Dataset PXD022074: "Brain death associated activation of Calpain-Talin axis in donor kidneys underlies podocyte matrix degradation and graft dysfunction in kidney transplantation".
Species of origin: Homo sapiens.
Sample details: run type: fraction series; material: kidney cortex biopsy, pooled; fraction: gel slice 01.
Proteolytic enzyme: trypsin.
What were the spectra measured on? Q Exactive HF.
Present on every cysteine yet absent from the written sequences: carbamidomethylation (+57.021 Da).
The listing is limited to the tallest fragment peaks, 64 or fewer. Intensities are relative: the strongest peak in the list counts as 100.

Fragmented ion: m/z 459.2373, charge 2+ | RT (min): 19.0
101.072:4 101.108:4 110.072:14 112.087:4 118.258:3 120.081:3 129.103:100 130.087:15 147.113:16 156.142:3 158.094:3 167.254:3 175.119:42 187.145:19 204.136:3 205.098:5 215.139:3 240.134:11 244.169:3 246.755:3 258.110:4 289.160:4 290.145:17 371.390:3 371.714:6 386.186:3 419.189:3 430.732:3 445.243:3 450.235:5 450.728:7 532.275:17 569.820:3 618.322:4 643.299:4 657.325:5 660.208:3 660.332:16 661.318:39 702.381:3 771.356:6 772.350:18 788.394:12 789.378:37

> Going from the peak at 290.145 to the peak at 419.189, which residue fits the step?
A gap of 129.044 fits glutamate (E), residue mass 129.043.

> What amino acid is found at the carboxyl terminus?
R = arginine.

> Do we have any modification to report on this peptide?
The answer is no.

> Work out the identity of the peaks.
y1 +R at 175.119 | y2 +D at 290.145 | y3 +E at 419.189 | y4 +I at 532.275 | y5 +E at 661.318 | y6 +Q at 789.378 | y1-NH3 at 158.094 | y5-H2O at 643.299 | y6-H2O at 771.356 | y6-NH3 at 772.350 | y6-H2O(2+) at 386.186 | b2-NH3 at 240.134 | a1 at 101.108 | prec-H2O(2+) at 450.235 | prec-NH3(2+) at 450.728 | int. QE at 258.110 | Q immonium at 101.072 | R-NH3 immonium at 112.087

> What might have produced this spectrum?
KQEIEDR - 99%

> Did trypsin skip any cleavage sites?
1: after K1.

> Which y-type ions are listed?
y1, y2, y3, y4, y5 and y6.

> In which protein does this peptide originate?
Nesprin-2 (SYNE2, Q8WXH0), residues 5909 to 5915 (shared; other genes: 1).

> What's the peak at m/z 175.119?
It is y1 at m/z 175.119: the last residue (R), charge 1+.